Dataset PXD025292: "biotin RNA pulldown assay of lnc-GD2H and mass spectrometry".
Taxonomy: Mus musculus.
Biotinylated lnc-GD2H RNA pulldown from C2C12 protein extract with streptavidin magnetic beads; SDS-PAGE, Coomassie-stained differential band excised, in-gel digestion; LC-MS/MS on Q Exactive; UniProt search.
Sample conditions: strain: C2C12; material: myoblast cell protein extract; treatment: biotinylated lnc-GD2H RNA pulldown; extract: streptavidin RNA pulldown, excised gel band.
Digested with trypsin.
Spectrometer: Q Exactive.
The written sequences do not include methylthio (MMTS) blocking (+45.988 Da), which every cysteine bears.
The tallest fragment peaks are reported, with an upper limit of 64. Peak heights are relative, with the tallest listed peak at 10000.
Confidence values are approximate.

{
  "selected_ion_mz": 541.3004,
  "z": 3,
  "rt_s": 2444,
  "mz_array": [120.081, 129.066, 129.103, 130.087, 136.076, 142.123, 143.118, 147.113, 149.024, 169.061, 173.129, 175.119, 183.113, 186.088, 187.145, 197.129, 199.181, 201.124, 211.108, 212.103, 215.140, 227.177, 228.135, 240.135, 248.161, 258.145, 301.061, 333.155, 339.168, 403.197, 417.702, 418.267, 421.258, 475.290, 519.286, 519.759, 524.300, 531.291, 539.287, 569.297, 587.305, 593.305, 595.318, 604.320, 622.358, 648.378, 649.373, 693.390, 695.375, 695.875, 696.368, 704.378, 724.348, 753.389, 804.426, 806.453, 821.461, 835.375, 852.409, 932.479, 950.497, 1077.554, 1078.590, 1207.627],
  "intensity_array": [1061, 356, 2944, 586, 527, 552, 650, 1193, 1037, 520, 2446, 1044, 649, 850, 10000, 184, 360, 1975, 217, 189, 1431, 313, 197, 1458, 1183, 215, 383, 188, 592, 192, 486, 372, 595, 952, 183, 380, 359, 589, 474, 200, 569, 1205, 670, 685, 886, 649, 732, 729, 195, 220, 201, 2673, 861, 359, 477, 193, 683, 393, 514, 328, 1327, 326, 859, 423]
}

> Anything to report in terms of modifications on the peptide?
None to report.

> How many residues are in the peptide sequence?
Number of residues: 15.

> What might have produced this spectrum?
TISLEKEQAFGGLTK (confident, 99%)

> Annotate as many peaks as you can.
| m/z | ion |
|---|---|
| 120.081 | Imm-F |
| 129.103 | y1-H2O |
| 130.087 | y1-NH3 |
| 147.113 | y1 |
| 187.145 | a2 |
| 197.129 | b2-H2O |
| 201.124 | y4-NH3^2+ |
| 215.140 | b2 |
| 228.135 | internal GGL |
| 240.135 | internal EK-H2O |
| 248.161 | y2 |
| 258.145 | internal EK |
| 333.155 | internal AFGG |
| 418.267 | y4 |
| 475.290 | y5 |
| 531.291 | y10-NH3^2+ |
| 595.318 | y11-H2O^2+ |
| 604.320 | y11^2+ |
| 622.358 | y6 |
| 693.390 | y7 |
| 695.375 | y13-H2O^2+ |
| 695.875 | y13-H2O^2+ isotope |
| 704.378 | y13^2+ |
| 804.426 | y8-NH3 |
| 821.461 | y8 |
| 932.479 | y9-H2O |
| 950.497 | y9 |
| 1078.590 | y10 |
| 1207.627 | y11 |

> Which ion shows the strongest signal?
m/z 187.145, ion a2, the first 2 residues (TI), charge 1+, minus CO.